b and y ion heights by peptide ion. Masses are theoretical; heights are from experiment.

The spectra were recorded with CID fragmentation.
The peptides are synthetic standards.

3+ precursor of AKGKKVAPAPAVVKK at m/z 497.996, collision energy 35
147.113 0.04 y1
193.132 0.01 b4++
200.139 0.12 b2
237.176 0.01 y4++
257.161 0.04 b3
257.179 0.04 b5++
272.694 0.01 y5++
275.208 0.06 y2
306.713 0.02 b6++
321.221 0.29 y6++
342.232 0.13 b7++
374.276 0.07 y3
385.256 0.05 b4
390.758 0.04 b8++
405.266 0.50 y8++
426.277 0.43 b9++
474.803 0.35 b10++
490.319 0.39 y10++
513.351 0.07 b5
544.382 0.12 y5
554.366 0.15 y11++
559.856 0.28 b12++
609.390 0.46 b13++
612.419 0.07 b6
641.434 0.56 y6
646.924 1.00 y13++
673.438 0.63 b14++
683.456 0.48 b7
712.472 0.07 y7
780.509 0.05 b8
809.524 0.13 y8
851.546 0.20 b9
880.561 0.03 y9
979.630 0.01 y10
1019.636 0.01 b11
1118.704 0.04 b12
1217.773 0.01 b13

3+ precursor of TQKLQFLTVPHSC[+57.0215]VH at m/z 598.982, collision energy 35
208.092 0.01 y3++
230.114 0.10 b2
236.150 0.01 b4++
255.145 0.01 y2
300.179 0.01 b5++
320.137 0.09 y5++
358.208 0.05 b3
368.663 0.52 y6++
373.713 0.02 b6++
415.176 0.04 y3
418.198 0.05 y7++
430.255 0.04 b7++
468.721 0.05 y8++
471.293 0.21 b4
480.779 0.07 b8++
502.208 0.14 y4
525.263 0.07 y9++
530.313 0.10 b9++
598.798 0.01 y10++
599.351 0.01 b5
639.267 0.08 y5
647.369 0.04 b11++
662.827 0.08 y11++
690.885 0.03 b12++
719.369 0.30 y12++
736.320 1.00 y6
746.420 0.05 b6
770.901 0.02 b13++
783.417 0.61 y13++
820.435 0.22 b14++
835.388 0.07 y7
847.446 0.01 y14++
859.504 0.05 b7
936.436 0.11 y8
960.551 0.06 b8
1049.520 0.02 y9
1059.620 0.13 b9
1156.672 0.01 b10
1196.588 0.01 y10
1324.647 0.01 y11
1437.731 0.01 y12

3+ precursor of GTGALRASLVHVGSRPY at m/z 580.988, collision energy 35
182.081 0.01 y1
216.098 0.01 b3
279.134 0.13 y2
287.135 0.01 b4
290.148 0.01 y5++
314.182 0.01 b7++
339.682 0.01 y6++
357.698 0.01 b8++
400.219 0.04 b5
408.212 0.57 y7++
414.240 0.01 b9++
435.235 0.03 y3
457.746 0.05 y8++
463.775 0.02 b10++
514.288 0.06 y9++
522.267 0.07 y4
532.304 1.00 b11++
556.320 0.02 b6
579.289 0.01 y5
593.322 0.01 y11++
610.349 0.05 b13++
627.357 0.01 b7
653.865 0.02 b14++
671.373 0.02 y12++
678.357 0.91 y6
714.389 0.04 b8
727.915 0.04 y13++
731.916 0.14 b15++
763.434 0.03 y14++
780.442 0.03 b16++
791.944 0.17 y15++
815.416 0.25 y7
827.473 0.18 b9
842.468 0.01 y16++
914.484 0.02 y8
926.542 0.83 b10
1027.568 0.01 y9
1063.601 0.01 b11
1114.600 0.01 y10
1185.637 0.01 y11

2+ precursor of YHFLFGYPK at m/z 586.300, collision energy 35
244.166 0.08 y2
301.130 0.50 b2
306.163 0.01 y5++
383.190 0.01 b6++
407.229 0.02 y3
436.239 0.01 y7++
448.198 0.19 b3
464.250 0.06 y4
464.721 0.06 b7++
504.769 0.39 y8++
513.248 0.01 b8++
561.282 0.05 b4
611.319 0.11 y5
708.350 0.05 b5
724.403 0.23 y6
765.372 0.04 b6
871.471 1.00 y7
928.435 0.17 b7
1008.530 0.01 y8
1025.488 0.01 b8

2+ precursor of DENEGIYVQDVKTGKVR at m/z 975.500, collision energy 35
274.187 0.01 y2
359.120 0.02 b3
402.282 0.02 y3
459.304 0.11 y4
488.162 0.03 b4
515.804 0.02 y9++
545.184 0.06 b5
560.352 0.25 y5
565.338 0.03 y10++
646.870 0.17 y11++
658.268 0.08 b6
688.446 0.33 y6
703.412 0.07 y12++
731.922 0.23 y13++
746.352 0.01 b13++
787.515 1.00 y7
796.444 0.13 y14++
821.331 0.07 b7
853.465 0.39 y15++
888.444 0.01 b16++
902.542 0.38 y8
917.987 0.67 y16++
920.400 0.08 b8
1030.600 0.60 y9
1048.458 0.03 b9
1129.669 0.49 y10
1163.485 0.08 b10
1262.554 0.03 b11
1292.732 0.93 y11
1390.649 0.01 b12
1405.816 0.05 y12
1462.838 0.12 y13
1491.696 0.04 b13
1548.718 0.01 b14
1591.880 0.01 y14
1676.813 0.02 b15
1705.923 0.01 y15
1775.881 0.04 b16

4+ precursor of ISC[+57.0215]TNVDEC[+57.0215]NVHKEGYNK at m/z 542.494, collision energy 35
201.123 0.29 b2
241.124 0.01 y4++
261.156 0.04 y2
292.484 0.01 y7+++
305.645 0.02 y5++
325.507 0.04 y8+++
361.154 0.06 b3
363.521 0.04 y9+++
369.693 0.15 y6++
424.219 0.02 y3
438.222 0.11 y7++
459.879 0.10 y11+++
462.202 0.09 b4
481.241 0.09 y4
487.756 0.21 y8++
498.221 0.67 y12+++
531.244 0.92 y13+++
576.245 0.57 b5
581.919 0.01 b15+++
610.283 0.05 y5
624.793 0.59 y10++
636.273 0.03 b16+++
674.288 0.26 b17+++
675.313 0.28 b6
689.314 1.00 y11++
715.295 0.16 b12++
738.378 0.28 y6
790.340 0.08 b7
796.362 0.38 y13++
843.864 0.02 b14++
853.384 0.11 y14++
872.375 0.01 b15++
875.437 0.02 y7
953.907 0.01 b16++
1079.413 0.01 b9
1088.548 0.01 y9

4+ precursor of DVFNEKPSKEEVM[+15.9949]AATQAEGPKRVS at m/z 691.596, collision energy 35
196.127 0.01 y5+++
205.118 0.01 y2
215.103 0.07 b2
215.134 0.07 y6+++
245.161 0.02 y4++
258.149 0.02 y7+++
281.828 0.01 y8+++
293.687 0.03 y5++
322.198 0.53 y6++
324.514 0.01 y9+++
349.182 0.01 b9+++
358.196 0.03 y10+++
361.219 0.07 y3
362.171 0.06 b3
367.179 0.01 b6++
386.719 0.04 y7++
392.196 0.03 b10+++
405.554 0.01 y12+++
422.238 0.07 y8++
435.210 0.01 b11+++
454.566 0.07 y13+++
459.222 0.03 b8++
468.233 0.03 b12+++
476.214 0.04 b4
486.267 0.05 y9++
487.589 0.06 y14+++
489.314 0.08 y4
517.245 0.01 b13+++
523.269 0.02 b9++
530.603 0.02 y15+++
536.791 0.16 y10++
540.924 0.06 b14+++
564.603 0.04 b15+++
572.309 0.27 y11++
586.367 0.20 y5
598.286 0.08 b16+++
605.257 0.32 b5
607.828 0.39 y12++
616.316 0.11 y17+++
640.972 0.10 b17+++
643.389 0.46 y6
645.326 0.15 y18+++
652.312 0.12 b11++
664.651 0.05 b18+++
677.677 1.00 y19+++
681.346 0.38 y13++
701.846 0.05 b12++
707.665 0.04 b19+++
720.376 0.52 y20+++
726.672 0.03 b20+++
730.880 0.37 y14++
733.352 0.05 b6
763.390 0.42 y21+++
772.431 0.19 y7
775.364 0.13 b13++
795.401 0.46 y15++
801.721 0.86 b22+++
810.882 0.09 b14++
843.468 0.18 y8
846.401 0.09 b15++
850.427 0.89 y23+++
853.755 0.06 b23+++
859.923 0.27 y16++
883.450 0.04 y24+++
886.778 0.02 b24+++
896.925 0.04 b16++
917.436 0.04 b8
923.970 0.05 y17++
960.954 0.09 b17++
967.486 0.05 y18++
971.527 0.05 y9
996.473 0.07 b18++
1016.012 0.29 y19++
1045.531 0.06 b9
1060.994 0.08 b19++
1072.575 0.08 y10
1080.060 0.02 y20++
1089.505 0.04 b20++
1143.612 0.03 y11
1144.581 0.03 y21++
1174.574 0.01 b10
1201.603 0.01 y22++
1214.649 0.02 y12
1303.616 0.02 b11
1324.671 0.01 y24++
1329.663 0.01 b24++
1361.684 0.01 y13
1402.685 0.01 b12
1460.753 0.01 y14
1549.720 0.01 b13
1589.795 0.01 y15
1691.795 0.01 b15

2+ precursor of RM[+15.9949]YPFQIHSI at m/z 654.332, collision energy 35
219.134 0.02 y2
299.171 0.01 y5++
304.144 0.01 b2
356.168 0.19 b5++
356.193 0.19 y3
372.706 0.01 y6++
420.197 0.06 b6++
421.232 0.01 y7++
467.207 0.08 b3
469.277 0.05 y4
476.739 0.06 b7++
502.764 0.01 y8++
545.269 0.95 b8++
564.260 0.01 b4
576.281 0.01 y9++
588.785 1.00 b9++
711.328 0.05 b5
744.404 0.01 y6
839.387 0.25 b6
841.457 0.07 y7
952.471 0.78 b7
1004.520 0.01 y8
1089.530 0.03 b8
1151.555 0.01 y9

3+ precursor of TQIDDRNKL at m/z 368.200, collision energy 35
132.102 0.01 y1
187.624 0.01 y3++
230.114 0.30 b2
260.197 0.01 y2
265.674 0.04 y4++
323.188 1.00 y5++
343.198 0.02 b3
374.240 0.01 y3
380.701 0.09 y6++
437.243 1.00 y7++
458.225 0.19 b4
486.249 0.01 b8++
501.272 0.14 y8++
530.341 0.01 y4
573.251 0.01 b5
645.368 0.01 y5
760.395 0.01 y6
843.396 0.01 b7

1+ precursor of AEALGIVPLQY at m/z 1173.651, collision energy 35
385.208 0.01 b4
423.224 0.01 y3
442.230 0.01 b5
520.277 1.00 y4
555.314 0.08 b6
619.345 0.26 y5
654.382 0.43 b7
732.429 0.01 y6
751.435 0.03 b8
789.451 0.05 y7
864.519 0.13 b9
902.535 0.07 y8
973.572 0.05 y9
992.578 0.39 b10
1102.614 0.01 y10

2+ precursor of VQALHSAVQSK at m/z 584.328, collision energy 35
228.134 0.30 b2
234.145 0.12 y2
299.171 0.44 b3
310.174 0.01 y6++
354.195 0.01 b7++
362.203 0.10 y3
378.704 0.12 y7++
403.730 0.01 b8++
412.255 0.11 b4
435.246 0.04 y8++
461.272 0.15 y4
467.759 0.01 b9++
470.764 0.55 y9++
511.275 0.03 b10++
532.309 0.18 y5
534.793 0.20 y10++
549.314 0.34 b5
619.341 0.60 y6
636.346 0.09 b6
707.383 0.09 b7
756.400 1.00 y7
806.452 0.27 b8
869.484 0.38 y8
934.510 0.24 b9
940.521 0.80 y9
1021.543 0.09 b10
1068.580 0.01 y10

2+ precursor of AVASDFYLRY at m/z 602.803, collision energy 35
171.113 0.02 b2
182.081 0.06 y1
242.150 0.07 b3
329.182 0.04 b4
338.182 0.30 y2
381.203 0.01 y5++
438.716 0.01 y6++
444.209 0.09 b5
451.266 0.18 y3
482.232 0.01 y7++
512.267 1.00 b9++
517.751 0.23 y8++
567.285 0.03 y9++
591.277 0.11 b6
614.330 0.21 y4
754.341 0.10 b7
761.398 0.19 y5
867.425 0.16 b8
876.425 0.13 y6
963.457 0.23 y7
1023.526 0.31 b9
1034.494 0.49 y8